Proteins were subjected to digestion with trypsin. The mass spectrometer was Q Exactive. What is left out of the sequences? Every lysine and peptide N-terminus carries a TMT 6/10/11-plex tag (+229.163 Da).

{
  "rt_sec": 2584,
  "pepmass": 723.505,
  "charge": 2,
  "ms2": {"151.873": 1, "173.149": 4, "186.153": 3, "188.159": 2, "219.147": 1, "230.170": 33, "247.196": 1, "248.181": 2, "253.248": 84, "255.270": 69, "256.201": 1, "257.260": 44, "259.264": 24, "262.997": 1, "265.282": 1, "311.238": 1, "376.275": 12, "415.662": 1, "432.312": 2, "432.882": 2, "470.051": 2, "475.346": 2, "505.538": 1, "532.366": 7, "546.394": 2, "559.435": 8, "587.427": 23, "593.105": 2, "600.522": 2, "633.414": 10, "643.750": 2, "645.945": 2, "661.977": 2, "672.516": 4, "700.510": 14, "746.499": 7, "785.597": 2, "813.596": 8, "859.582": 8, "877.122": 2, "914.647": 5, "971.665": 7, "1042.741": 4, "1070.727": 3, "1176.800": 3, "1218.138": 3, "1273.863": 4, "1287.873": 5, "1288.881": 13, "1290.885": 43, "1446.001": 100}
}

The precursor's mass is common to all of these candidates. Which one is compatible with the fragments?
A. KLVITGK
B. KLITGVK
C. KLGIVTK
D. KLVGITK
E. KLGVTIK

Option B: KLITGVK. b and y ion matches: 6 for A, 12 for B, 6 for C, 6 for D and 6 for E.

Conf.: 0.99
Explained peaks: 230.170 -> cleaved tag | 376.275 -> y1 | 475.346 -> y2 | 532.366 -> y3 | 559.435 -> a1 | 587.427 -> b1 | 633.414 -> y4 | 672.516 -> a2 | 700.510 -> b2 | 746.499 -> y5 | 785.597 -> a3 | 813.596 -> b3 | 859.582 -> y6 | 914.647 -> b4 | 971.665 -> b5 | 1042.741 -> a6 | 1070.727 -> b6 | 1446.001 -> precursor